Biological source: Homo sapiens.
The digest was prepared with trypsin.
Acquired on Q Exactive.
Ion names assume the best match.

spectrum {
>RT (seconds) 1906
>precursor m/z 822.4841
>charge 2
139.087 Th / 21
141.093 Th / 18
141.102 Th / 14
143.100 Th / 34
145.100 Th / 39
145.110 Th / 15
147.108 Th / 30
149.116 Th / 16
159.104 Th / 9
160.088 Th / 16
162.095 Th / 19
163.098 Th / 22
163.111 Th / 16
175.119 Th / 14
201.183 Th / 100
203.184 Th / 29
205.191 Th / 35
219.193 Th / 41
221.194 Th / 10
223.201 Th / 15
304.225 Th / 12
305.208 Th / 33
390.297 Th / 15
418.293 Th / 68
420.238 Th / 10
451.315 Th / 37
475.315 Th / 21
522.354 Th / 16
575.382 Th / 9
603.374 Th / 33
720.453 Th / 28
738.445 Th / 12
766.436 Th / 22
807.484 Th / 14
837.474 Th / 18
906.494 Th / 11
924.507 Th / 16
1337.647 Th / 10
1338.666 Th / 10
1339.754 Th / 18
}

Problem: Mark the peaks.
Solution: 305.208 [tag ion]; 390.297 [a1]; 418.293 [b1]; 451.315 [y1]; 475.315 [b2]; 522.354 [y2]; 575.382 [a3]; 603.374 [b3]; 720.453 [y4]; 738.445 [a4]; 766.436 [b4]; 807.484 [y5]; 837.474 [b5]; 906.494 [b6-H2O]; 924.507 [b6]

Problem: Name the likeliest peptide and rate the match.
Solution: [+304.2054]-LGQYASPTAK[+304.2054] 0.99

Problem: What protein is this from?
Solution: Complement C4-A (C4A, P0C0L4), residues 691 to 700 (other genes whose proteins hold it: 1).

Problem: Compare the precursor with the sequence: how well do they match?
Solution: Using the theoretical m/z of 822.4825, one obtains an error of +2.0 ppm.

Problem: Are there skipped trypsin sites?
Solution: No missed sites.